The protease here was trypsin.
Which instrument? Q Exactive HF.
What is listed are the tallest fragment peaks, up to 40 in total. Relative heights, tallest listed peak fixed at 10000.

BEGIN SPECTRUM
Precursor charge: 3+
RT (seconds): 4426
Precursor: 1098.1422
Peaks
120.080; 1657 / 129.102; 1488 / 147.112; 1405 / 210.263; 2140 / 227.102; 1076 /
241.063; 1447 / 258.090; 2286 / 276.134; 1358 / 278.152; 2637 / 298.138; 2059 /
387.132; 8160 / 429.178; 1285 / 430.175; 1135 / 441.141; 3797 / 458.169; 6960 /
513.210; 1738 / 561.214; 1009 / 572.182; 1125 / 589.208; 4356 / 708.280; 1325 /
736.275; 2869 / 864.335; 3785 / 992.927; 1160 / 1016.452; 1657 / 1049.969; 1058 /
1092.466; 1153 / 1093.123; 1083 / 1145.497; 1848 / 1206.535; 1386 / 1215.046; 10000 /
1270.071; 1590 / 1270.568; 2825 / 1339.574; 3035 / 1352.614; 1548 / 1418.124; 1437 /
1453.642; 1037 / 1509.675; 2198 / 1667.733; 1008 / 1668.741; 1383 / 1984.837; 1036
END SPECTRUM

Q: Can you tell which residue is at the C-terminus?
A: Lysine [K].

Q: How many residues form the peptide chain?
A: Number of residues: 28.

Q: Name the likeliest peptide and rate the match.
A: C[+57.0215]PEAMFQPSFLGMESAGIH[+57.0215]ETC[+57.0215]YNSIMK
Assignment confidence: very likely, 90%

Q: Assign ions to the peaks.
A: imm(F) 120.080, y1-H2O+ 129.102, y1+ 147.112, PE internal 227.102, b2+ 258.090, FQ internal 276.134, y2+ 278.152, PEA internal 298.138, b3+ 387.132, PEAM internal 429.178, a4+ 430.175, b4+ 458.169, a5+ 561.214, b5+ 589.208, a6+ 708.280, b6+ 736.275, b7+ 864.335, y17++ 992.927, y8+ 1016.452, p-NH3+++ 1092.466, y9+ 1145.497, y21-NH3++ 1206.535, y21++ 1215.046, y22-H2O++ 1270.071, y22-NH3++ 1270.568, y10+ 1339.574, y23++ 1352.614, y24++ 1418.124, y25++ 1453.642, y12+ 1509.675, y14+ 1667.733, y14+ isotope 1668.741, y17+ 1984.837

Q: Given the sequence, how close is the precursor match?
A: The computed m/z is 1098.1462; the error is therefore -3.6 ppm.